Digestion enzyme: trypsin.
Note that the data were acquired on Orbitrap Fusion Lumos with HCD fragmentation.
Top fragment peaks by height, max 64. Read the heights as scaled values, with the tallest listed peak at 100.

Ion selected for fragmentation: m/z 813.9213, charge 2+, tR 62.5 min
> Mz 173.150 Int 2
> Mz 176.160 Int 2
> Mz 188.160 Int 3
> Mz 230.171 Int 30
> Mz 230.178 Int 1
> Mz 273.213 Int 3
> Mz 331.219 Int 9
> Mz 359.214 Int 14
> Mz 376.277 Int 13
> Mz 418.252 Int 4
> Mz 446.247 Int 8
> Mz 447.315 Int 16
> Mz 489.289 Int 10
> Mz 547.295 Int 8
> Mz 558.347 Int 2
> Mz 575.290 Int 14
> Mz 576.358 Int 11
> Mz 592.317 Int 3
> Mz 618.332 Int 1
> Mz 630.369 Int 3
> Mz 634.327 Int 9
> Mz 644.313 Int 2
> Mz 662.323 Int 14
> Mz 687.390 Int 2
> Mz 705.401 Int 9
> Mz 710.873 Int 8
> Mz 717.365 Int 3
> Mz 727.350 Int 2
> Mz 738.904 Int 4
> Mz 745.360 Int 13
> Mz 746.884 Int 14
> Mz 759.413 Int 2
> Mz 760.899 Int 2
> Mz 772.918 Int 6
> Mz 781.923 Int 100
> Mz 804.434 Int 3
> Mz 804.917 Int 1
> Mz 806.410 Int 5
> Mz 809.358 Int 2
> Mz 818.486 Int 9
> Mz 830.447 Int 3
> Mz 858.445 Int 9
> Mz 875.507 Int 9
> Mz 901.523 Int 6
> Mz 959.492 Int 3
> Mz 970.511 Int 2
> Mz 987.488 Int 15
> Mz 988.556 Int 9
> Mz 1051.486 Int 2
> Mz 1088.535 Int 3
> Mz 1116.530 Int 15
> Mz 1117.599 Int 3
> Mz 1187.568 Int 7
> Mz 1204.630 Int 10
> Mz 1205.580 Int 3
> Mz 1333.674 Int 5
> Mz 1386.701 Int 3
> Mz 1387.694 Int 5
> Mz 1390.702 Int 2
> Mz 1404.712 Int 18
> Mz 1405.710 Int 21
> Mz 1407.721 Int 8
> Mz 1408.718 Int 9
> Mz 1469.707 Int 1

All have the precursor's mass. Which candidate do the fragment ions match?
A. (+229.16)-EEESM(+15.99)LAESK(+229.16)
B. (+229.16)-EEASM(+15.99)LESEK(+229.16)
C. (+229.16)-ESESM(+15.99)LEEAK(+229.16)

Candidate C. A count of matched b and y ions gives 2 for A, 2 for B and 11 for C.

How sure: 0.99
Interpreted peaks:
376.277: y1
447.315: y2
576.358: y3
705.401: y4
818.486: y5
359.214: b1
446.247: b2
575.290: b3
662.323: b4
809.358: b5
1051.486: b7
558.347: y3-H2O
687.390: y4-H2O
901.523: y6-CH4SO
988.556: y7-CH4SO
1117.599: y8-CH4SO
1204.630: y9-CH4SO
644.313: b4-H2O
745.360: b5-CH4SO
858.445: b6-CH4SO
987.488: b7-CH4SO
1116.530: b8-CH4SO
1187.568: b9-CH4SO
331.219: a1
418.252: a2
547.295: a3
634.327: a4
781.923: precursor-CH4SO++
804.917: precursor-H2O++
230.171: whole tag